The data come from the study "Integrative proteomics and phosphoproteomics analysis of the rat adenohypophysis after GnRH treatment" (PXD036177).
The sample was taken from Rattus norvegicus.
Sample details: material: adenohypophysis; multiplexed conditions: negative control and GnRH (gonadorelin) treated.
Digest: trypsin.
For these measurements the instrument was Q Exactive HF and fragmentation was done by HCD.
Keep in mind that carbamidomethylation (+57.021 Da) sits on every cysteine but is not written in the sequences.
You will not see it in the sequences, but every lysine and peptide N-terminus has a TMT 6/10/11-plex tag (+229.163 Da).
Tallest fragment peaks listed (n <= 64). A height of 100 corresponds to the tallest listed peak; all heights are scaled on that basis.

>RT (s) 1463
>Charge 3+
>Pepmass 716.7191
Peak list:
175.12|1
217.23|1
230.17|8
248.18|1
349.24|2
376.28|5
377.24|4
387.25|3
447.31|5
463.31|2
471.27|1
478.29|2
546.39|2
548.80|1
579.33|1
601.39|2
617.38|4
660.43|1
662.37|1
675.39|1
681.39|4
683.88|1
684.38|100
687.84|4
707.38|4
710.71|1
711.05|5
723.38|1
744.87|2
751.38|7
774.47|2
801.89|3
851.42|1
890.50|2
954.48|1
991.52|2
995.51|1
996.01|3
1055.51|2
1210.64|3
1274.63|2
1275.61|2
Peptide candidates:
  AKDCYYDNNVAK (0.99)
Formula: C86[13C]12H153N20[15N]3O28S | Monoisotopic mass: 2147.1290 Da | Precursor mass error: +3.0 ppm | Bond coverage: 7 of 11 | Protein match: Basement membrane-specific heparan sulfate proteoglycan core protein (Lama1, D4A409) | Organism: Rattus norvegicus | Neutral mass: 2147.135 Da | Order not shown by the fragments: A1-D3, C4-Y5, Y6-D7
Identified fragments: 230.17 (tag ion), 711.05 (parent-NH3^3), 447.31 (y2), 376.28 (y1), 687.84 (b7^2), 387.25 (b3^2), 801.89 (b9^2), 774.47 (y5), 744.87 (b8^2), 546.39 (y3), 851.42 (b10^2), 548.80 (b5^2), 660.43 (y4), 710.71 (parent-H2O^3)
Likely also present: FTTGDAM[+15.9949]SK (2+), giving 463.31 (y2), 478.29 (b2), 579.33 (b3), 681.39 (y4), 751.38 (b5), 954.48 (y7)